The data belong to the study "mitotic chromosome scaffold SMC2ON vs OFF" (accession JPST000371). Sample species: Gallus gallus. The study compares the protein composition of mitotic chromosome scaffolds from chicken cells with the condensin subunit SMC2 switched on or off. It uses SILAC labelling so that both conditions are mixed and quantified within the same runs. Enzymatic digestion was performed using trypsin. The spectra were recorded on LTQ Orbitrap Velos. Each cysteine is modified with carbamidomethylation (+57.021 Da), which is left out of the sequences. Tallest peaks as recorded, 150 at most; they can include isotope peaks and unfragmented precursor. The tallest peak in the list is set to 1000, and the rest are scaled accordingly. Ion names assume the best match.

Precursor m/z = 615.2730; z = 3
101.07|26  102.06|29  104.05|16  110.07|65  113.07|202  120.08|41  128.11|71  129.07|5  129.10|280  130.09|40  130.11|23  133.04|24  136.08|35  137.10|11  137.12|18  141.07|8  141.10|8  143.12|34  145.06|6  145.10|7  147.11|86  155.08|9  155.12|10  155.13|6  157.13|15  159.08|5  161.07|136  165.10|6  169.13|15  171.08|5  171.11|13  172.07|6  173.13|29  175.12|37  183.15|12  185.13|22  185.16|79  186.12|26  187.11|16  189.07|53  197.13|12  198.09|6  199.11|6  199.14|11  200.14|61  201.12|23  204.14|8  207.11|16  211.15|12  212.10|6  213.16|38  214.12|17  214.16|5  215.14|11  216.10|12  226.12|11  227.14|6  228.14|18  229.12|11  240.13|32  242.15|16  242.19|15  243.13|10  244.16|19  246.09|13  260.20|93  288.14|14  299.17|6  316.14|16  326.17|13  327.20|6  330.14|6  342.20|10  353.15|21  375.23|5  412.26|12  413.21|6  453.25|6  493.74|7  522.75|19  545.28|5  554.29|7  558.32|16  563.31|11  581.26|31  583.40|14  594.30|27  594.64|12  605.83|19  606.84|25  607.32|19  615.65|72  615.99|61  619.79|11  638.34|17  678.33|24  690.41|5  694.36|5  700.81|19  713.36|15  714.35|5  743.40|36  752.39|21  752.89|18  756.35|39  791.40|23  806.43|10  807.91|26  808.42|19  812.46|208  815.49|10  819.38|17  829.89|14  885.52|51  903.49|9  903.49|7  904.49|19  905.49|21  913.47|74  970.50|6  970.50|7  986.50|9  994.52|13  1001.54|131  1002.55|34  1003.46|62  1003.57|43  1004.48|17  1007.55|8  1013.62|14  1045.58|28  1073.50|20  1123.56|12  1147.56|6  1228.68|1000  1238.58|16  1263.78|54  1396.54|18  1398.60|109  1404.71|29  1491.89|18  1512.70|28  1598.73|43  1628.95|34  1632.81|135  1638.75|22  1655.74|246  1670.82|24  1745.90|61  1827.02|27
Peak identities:
102.06	Imm-E
104.05	Imm-M
129.10	y1-H2O
130.09	y1-NH3
130.11	y1-H2O isotope
133.04	Imm-C(cam)
147.11	y1
161.07	a2
189.07	b2
242.19	y2-H2O
246.09	b3
260.20	y2
375.23	y3
563.31	y5
619.79	y11²⁺
678.33	y6
756.35	y13²⁺
806.43	y7
819.38	y15-H2O²⁺
994.52	y9
1123.56	y10
1238.58	y11
1398.60	y12
1598.73	y14
1638.75	y15-NH3
1655.74	y15
Top hit: GMGSLCDESTKDSTDIK
Estimated confidence: 99%
Modified residues: only the fixed ones | Bond coverage: 13 of 16 | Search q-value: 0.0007 | Residues whose order the peaks leave open: G1-M2, S9-T10, S13-T14